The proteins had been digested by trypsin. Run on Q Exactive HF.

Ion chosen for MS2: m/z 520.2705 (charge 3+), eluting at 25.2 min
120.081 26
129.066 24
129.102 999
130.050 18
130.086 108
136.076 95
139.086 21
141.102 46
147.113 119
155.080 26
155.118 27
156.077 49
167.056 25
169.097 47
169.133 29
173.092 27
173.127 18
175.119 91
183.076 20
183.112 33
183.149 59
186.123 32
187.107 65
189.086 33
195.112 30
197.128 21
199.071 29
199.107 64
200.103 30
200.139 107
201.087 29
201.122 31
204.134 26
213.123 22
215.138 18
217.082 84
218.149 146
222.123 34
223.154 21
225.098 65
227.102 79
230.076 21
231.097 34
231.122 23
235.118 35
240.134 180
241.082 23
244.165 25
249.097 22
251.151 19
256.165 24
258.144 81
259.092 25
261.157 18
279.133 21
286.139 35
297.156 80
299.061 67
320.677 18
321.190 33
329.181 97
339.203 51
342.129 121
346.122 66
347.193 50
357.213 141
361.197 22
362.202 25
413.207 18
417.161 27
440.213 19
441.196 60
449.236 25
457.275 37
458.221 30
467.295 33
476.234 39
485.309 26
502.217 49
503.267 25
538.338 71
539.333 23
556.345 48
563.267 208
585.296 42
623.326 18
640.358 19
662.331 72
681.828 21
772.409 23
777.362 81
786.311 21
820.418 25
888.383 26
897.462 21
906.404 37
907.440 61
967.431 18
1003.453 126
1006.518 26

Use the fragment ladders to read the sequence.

At charge 3+, a precursor m/z of 520.2705 gives a neutral mass of 1557.790 Da.

y series, read from the C-terminus, beginning at water plus a proton (19.018):
y1 147.113: +128.095 = K
y2 218.149: +71.036 = A
y3 347.193: +129.044 = E
y4 476.234: +129.041 = E
y5 563.267: +87.033 = S
y6 662.331: +99.064 = V
y7 777.362: +115.031 = D
y8 906.404: +129.042 = E
y9 1003.453: +97.049 = P
From the final y ion to the whole peptide (MH+): 555.34 = a gap, left open

Start at 1.007 (a proton) and follow the b series from the N-terminus:
b2 200.139: +199.132 = a gap that may be A + K (this step gives no order)
b3 329.181: +129.042 = E
b4 457.275: +128.094 = K
b5 556.345: +99.070 = V
b? 897.462: +341.117 = a gap, left open

From these steps alone: {199.132}EKVPEDVSEEAK.

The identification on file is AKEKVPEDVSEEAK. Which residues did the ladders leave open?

AK weighs 199.132, for the gap of 199.132.
The peptide's calculated mass is 1557.789 Da.

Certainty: 0.99
Peak identities: 129.102 y1-H2O; 563.267 y5; 218.149 y2; 357.213 internal EKV; 1003.453 y9; 342.129 internal PED; 147.113 y1; 130.086 y1-NH3; 200.139 b2; 329.181 b3; 777.362 y7; 662.331 y6; 538.338 b5-H2O; 346.122 internal SEE; 441.196 internal VPED; 339.203 internal EKV-H2O; 347.193 y3; 556.345 b5; 476.234 y4; 457.275 b4; 906.404 y8; 183.112 b2-NH3; 201.122 y2-NH3; 458.221 y4-H2O; 417.161 internal SEEA; 485.309 internal KEKV; 449.236 b8++; 897.462 b8